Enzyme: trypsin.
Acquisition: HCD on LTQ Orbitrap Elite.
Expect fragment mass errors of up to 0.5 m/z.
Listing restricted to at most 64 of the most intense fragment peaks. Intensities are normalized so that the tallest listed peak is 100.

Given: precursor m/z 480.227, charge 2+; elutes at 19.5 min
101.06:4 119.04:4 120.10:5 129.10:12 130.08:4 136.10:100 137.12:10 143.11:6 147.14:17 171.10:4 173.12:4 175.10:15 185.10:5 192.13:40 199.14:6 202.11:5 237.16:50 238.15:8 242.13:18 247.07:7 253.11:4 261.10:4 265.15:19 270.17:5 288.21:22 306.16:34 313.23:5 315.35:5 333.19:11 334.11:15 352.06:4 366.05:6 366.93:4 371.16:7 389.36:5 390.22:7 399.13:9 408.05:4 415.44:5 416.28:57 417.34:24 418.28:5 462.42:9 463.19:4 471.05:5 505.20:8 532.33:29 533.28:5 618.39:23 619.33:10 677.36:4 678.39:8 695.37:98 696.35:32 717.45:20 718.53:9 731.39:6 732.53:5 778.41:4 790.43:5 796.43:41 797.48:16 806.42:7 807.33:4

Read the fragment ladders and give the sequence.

The precursor sits at m/z 480.227 with charge 2+, so the neutral mass is 958.439 Da.

y ladder, starting at 19.018 for water plus a proton, read from the C-terminus:
y1 175.10: +156.08 = R
y2 288.21: +113.11 = L/I
y4 532.33: +244.12 = a gap consistent with D + E, or F + P, or L/I + M, or M(+15.99) + P
y5 695.37: +163.04 = Y
y6 796.43: +101.06 = T
The whole peptide (MH+) lies 163.02 above the last y ion, matching Y

From these steps alone: YTY(244.12 Da)LR. Each L may be isoleucine.

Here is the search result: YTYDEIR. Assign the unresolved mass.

- DE: calculated 244.070, observed 244.12
Whole peptide: calculated 958.440 Da, measured 958.439.

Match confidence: high, 99%
Ion assignments:
695.37	y5
237.16	a2
796.43	y6
696.35	y5 isotope
532.33	y4
288.21	y2
265.15	b2
797.48	y6 isotope
175.10	y1
678.39	y5-NH3
247.07	b2-H2O
270.17	y2-H2O
533.28	y4 isotope
677.36	y5-H2O
778.41	y6-H2O